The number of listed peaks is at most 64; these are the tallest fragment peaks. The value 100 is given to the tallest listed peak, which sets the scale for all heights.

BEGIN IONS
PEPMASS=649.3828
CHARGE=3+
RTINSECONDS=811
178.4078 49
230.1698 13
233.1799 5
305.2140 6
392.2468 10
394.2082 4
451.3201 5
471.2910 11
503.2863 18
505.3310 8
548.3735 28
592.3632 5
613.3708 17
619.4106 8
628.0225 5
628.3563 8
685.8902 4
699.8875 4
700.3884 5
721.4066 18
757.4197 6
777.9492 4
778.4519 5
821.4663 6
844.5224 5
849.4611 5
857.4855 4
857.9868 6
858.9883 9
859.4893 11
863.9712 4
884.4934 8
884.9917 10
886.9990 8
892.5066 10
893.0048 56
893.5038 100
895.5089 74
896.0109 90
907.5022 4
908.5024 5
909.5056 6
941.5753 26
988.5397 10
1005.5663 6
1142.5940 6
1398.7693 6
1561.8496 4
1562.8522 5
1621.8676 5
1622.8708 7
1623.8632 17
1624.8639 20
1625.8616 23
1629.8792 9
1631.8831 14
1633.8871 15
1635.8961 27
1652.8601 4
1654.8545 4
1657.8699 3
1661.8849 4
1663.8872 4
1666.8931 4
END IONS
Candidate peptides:
1) [TMTpro]-SISEQRPPQAPK[TMTpro] (confidence 0.99)
Theoretical neutral mass: 1945.1242 Da | Explained intensity: 25% | Backbone bonds with an ion: 10 of 11 | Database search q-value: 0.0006 | Protein match: NHS-like protein 3 (NHSL3, Q9P206) | Residues: 946-957 | Neutral mass: 1945.127 Da | Order taken from the database: P8-Q9
Assignments: 305.2140 is whole tag; 392.2468 is b1; 394.2082 is internal-PPQA; 451.3201 is y1; 471.2910 is y6^2; 503.2863 is b6^2; 505.3310 is b2; 548.3735 is y2; 592.3632 is b3; 613.3708 is y8^2; 619.4106 is y3; 699.8875 is b10^2; 700.3884 is b10^2+i; 721.4066 is b4; 777.9492 is y11^2; 778.4519 is y11^2+i; 821.4663 is a5; 844.5224 is y5; 849.4611 is b5; 941.5753 is y6; 988.5397 is b6-NH3; 1005.5663 is b6; 1398.7693 is b10

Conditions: organism=Homo sapiens. Conditions of this sample: strain: HCT116; material: cell lysate; extract: soluble fraction after 48-58 °C heat gradient; multiplexed treatments: water control, O-acetyl-ADP-ribose, ADP-ribose, nicotinamide, NAD, AMP (1 mM each). Digest: trypsin. Spectra were recorded on Orbitrap Fusion Lumos using HCD fragmentation.